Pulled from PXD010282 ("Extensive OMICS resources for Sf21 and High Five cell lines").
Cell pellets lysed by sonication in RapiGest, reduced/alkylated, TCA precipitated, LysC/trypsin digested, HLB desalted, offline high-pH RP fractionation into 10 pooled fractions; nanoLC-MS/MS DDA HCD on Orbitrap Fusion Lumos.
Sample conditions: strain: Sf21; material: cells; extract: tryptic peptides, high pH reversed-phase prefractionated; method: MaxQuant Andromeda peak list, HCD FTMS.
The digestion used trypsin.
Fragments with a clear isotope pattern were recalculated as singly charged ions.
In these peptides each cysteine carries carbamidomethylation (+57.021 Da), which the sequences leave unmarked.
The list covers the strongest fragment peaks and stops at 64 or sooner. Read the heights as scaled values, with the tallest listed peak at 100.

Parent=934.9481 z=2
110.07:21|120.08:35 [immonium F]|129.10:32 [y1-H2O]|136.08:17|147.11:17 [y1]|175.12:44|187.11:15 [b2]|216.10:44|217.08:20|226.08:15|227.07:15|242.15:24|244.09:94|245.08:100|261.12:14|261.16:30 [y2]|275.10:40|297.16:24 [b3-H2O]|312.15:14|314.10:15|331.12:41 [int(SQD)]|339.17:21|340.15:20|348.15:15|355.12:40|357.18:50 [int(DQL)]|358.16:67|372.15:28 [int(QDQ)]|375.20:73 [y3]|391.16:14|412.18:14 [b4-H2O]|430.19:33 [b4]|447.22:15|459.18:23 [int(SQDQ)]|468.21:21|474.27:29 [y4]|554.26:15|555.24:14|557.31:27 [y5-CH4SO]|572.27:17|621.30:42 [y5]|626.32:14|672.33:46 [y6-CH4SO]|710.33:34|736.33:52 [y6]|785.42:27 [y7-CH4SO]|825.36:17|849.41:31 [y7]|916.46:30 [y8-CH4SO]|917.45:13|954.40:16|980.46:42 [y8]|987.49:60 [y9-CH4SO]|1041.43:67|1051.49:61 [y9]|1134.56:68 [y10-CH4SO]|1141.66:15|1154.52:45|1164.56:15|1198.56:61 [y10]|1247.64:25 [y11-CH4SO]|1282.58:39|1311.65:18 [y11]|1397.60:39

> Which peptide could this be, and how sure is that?
VSQDQLFAMIDM[Oxidation]VNNK
Confidence in the match: almost certain

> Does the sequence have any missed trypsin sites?
No site was missed.

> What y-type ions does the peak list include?
y1, y2, y3, y4, y5, y6, y7, y8, y9, y10 and y11.